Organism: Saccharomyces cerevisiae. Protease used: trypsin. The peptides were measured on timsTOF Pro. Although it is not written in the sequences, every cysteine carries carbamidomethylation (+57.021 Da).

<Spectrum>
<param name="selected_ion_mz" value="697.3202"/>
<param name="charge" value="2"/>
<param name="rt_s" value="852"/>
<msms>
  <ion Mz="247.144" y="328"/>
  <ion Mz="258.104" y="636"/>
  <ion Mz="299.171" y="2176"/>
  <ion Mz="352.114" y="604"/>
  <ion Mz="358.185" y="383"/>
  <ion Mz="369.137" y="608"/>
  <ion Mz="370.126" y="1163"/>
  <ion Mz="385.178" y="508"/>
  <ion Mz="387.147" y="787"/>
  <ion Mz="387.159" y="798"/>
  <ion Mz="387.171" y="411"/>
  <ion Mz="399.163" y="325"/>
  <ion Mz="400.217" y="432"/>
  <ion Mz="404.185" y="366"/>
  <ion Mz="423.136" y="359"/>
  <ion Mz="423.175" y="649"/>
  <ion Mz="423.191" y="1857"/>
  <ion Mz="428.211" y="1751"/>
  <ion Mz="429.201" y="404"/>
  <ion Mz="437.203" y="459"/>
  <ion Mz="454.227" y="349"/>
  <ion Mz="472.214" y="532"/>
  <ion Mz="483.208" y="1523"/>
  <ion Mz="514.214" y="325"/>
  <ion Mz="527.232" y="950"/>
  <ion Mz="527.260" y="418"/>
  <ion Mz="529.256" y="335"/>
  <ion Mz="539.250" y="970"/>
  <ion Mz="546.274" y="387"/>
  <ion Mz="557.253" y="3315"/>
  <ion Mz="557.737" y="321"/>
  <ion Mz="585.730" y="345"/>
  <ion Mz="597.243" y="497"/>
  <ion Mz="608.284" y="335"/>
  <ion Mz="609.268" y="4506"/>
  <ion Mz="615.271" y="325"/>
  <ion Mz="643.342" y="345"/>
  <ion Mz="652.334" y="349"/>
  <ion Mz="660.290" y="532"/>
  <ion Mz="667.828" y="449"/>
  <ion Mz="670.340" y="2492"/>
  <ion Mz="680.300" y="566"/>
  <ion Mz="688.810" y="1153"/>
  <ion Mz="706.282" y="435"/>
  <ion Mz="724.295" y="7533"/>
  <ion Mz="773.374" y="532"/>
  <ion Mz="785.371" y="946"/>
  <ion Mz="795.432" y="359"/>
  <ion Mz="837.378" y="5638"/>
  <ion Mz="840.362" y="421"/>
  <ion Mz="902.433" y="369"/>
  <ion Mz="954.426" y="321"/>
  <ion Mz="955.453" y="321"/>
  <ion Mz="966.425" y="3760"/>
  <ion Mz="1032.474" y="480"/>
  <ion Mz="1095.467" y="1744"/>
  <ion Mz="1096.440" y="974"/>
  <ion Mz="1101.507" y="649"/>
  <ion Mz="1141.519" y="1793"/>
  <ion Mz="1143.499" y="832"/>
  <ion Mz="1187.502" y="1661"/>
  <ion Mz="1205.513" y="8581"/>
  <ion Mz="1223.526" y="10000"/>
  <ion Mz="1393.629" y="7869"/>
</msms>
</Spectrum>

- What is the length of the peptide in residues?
  Peptide length = 11 residues.

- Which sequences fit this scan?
  AVQEELDWM[Oxidation]EK
Reliability: 0.99

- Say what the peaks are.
  y9 (1223.526); y9-H2O (1205.513); p (1393.629); y5 (724.295); y6 (837.378); y4 (609.268); y7 (966.425); b5 (557.253); b6 (670.340); b3 (299.171); y3 (423.191); b4 (428.211); y8 (1095.467); p-NH3^2 (688.810); b5-H2O (539.250); b7 (785.371); y5-H2O (706.282); a4 (400.217); b6-H2O (652.334); b8-NH3 (954.426)

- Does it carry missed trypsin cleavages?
  No site was missed.

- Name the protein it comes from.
  ATP-dependent permease PDR15 (PDR15, Q04182), residues 1168 to 1178.

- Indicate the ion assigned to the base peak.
  The annotation at m/z 1223.526 is y9, which stands for the last 9 residues (QEELDWMEK), charge 1+.